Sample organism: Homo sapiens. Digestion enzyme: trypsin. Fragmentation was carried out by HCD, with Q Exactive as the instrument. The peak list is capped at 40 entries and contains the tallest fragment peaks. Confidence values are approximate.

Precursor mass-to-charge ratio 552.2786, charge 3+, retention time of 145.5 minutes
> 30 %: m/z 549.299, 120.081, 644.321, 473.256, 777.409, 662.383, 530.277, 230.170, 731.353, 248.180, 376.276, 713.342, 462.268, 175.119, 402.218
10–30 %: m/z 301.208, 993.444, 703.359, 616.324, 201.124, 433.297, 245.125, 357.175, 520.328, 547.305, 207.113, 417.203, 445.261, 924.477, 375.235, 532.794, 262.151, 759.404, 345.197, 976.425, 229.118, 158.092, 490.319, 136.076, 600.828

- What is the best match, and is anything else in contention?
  {"(tmt)-DGAGNSFDLSSLSR": "99%"}

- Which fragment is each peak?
  175.119 -> y1, 262.151 -> y2, 375.235 -> y3, 462.268 -> y4, 549.299 -> y5, 662.383 -> y6, 777.409 -> y7, 924.477 -> y8, 345.197 -> b1, 402.218 -> b2, 473.256 -> b3, 530.277 -> b4, 644.321 -> b5, 731.353 -> b6, 993.444 -> b8, 158.092 -> y1-NH3, 245.125 -> y2-NH3, 759.404 -> y7-H2O, 713.342 -> b6-H2O, 976.425 -> b8-NH3, 445.261 -> a3, 616.324 -> a5, 703.359 -> a6, 201.124 -> internal LS, 229.118 -> internal DL, 120.081 -> immonium F, 230.170 -> cleaved tag

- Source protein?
  Cation-independent mannose-6-phosphate receptor (IGF2R, P11717), residues 1373 to 1386.

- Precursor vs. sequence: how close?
  Calculated m/z 552.2793 implies an error of -1.3 ppm.